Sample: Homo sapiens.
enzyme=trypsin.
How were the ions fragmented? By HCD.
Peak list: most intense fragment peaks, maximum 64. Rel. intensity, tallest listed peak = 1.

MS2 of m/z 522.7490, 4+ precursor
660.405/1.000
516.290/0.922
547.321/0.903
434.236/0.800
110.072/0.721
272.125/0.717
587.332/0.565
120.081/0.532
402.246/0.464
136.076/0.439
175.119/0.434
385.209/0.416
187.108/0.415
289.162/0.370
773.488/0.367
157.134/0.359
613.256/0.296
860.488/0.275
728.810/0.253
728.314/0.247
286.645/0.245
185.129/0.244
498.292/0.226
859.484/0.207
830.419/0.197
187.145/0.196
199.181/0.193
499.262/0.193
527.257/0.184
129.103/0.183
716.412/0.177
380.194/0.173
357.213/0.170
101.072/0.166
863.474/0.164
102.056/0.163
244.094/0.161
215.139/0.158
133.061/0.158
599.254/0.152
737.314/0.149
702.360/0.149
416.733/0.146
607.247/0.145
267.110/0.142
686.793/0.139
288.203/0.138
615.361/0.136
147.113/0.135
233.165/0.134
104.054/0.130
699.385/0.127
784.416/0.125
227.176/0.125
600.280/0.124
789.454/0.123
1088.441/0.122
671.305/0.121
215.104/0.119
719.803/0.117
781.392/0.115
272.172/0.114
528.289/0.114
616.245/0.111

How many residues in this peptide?
17 residues in total.

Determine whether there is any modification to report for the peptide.
No.

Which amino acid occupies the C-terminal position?
Residue: arginine (R).

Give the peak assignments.
175.119 -> y1 +R; 289.162 -> y2 +N; 402.246 -> y3 +L; 516.290 -> y4 +N; 615.361 -> y5 +V; 716.412 -> y6 +T; 863.474 -> y7 +F; 380.194 -> b3 +IEH; 600.280 -> b5 +GY; 1088.441 -> b9; 613.256 -> b10++ +H; 686.793 -> b11++ +F; 737.314 -> b12++ +T; 499.262 -> y4-NH3; 699.385 -> y6-NH3; 728.314 -> b12-H2O++; 728.810 -> b12-NH3++; 215.139 -> a2; 102.056 -> E immonium; 104.054 -> M immonium; 110.072 -> H immonium; 120.081 -> F immonium; 136.076 -> Y immonium

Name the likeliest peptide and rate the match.
IEHGYENMNHFTVNLNR
Confidence in the match: 99%

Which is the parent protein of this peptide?
Tripartite motif-containing protein 55 (TRIM55, Q9BYV6), residues 300 to 316.